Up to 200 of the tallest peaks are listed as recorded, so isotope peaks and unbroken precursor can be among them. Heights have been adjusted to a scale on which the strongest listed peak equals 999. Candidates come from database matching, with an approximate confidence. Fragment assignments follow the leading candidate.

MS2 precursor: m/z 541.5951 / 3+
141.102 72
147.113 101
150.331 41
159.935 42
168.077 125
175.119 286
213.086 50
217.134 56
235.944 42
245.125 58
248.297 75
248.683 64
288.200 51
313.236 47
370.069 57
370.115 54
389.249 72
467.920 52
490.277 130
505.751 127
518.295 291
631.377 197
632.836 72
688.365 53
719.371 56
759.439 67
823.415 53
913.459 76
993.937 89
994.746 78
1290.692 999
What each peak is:
- y1+, 175.12
- y2+, 288.20
- y3+, 389.25
- y4+, 518.30
- y5+, 631.38
- y6+, 759.44
Leading candidate: SSMDNLSEQIETLR
Confidence: fairly high
Mods: none
Formula: C65H111N19O27S
Theoretical neutral mass: 1621.7618 Da
Share of listed intensity explained: 27%
Cleavages seen: 6 of 13
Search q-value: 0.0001
Source protein: Myosin-1 (myo-1, P02567)
Location: 1493-1506
Observed mass: 1621.763 Da
Residues whose order the peaks leave open: S1-E8

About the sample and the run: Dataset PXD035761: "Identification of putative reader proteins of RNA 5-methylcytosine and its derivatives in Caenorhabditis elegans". organism=Caenorhabditis elegans. Sample details: material: whole worm lysate, RNA bait pulldown; time: gravid adult; medium: NGM plates with E. coli HB101. Proteolysis was carried out with trypsin. Instrument used: Q Exactive. The software merged each recognised isotope cluster into one peak at charge 1.